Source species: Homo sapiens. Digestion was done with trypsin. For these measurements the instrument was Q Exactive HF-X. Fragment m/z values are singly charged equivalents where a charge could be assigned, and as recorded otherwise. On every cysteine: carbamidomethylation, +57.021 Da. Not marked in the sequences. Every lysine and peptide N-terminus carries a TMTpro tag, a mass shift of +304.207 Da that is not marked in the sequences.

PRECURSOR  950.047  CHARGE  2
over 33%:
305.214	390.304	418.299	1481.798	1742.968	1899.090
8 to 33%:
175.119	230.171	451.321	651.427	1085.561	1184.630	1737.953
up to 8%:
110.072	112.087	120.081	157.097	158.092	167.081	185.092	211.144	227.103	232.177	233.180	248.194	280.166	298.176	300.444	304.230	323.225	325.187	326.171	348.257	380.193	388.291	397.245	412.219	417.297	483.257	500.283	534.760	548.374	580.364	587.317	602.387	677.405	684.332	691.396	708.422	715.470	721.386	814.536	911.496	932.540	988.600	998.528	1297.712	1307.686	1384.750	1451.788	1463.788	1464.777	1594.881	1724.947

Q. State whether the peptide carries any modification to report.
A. No reportable modification.

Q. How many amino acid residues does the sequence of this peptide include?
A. 15 residues in total.

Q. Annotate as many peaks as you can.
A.
y1 +R: 175.119
y4 +PLD: 500.283
y5 +S: 587.317
y8 +PLN: 911.496
y9 +S: 998.528
y10 +S: 1085.561
y11 +V: 1184.630
y12 +I: 1297.712
y13 +S: 1384.750
y14 +P: 1481.798
b1 +I: 418.299
b3 +PS: 602.387
b4 +I: 715.470
b5 +V: 814.536
b7 +SS: 988.600
y1-NH3: 158.092
y4-NH3: 483.257
y6-NH3: 684.332
y14-H2O: 1463.788
y14-NH3: 1464.777
a1: 390.304
parent: 1899.090
int PS-CO: 157.097
int PS-H2O: 167.081
int PS: 185.092
int PL: 211.144
int PSI-H2O: 280.166
int PSI: 298.176
int PLN: 325.187
int PLD: 326.171
int PSIV: 397.245
int SPLN: 412.219
imm(R-NH3): 112.087
intact tag: 305.214

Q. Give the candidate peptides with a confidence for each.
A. {"IPSIVSSPLNSPLDR": 0.99}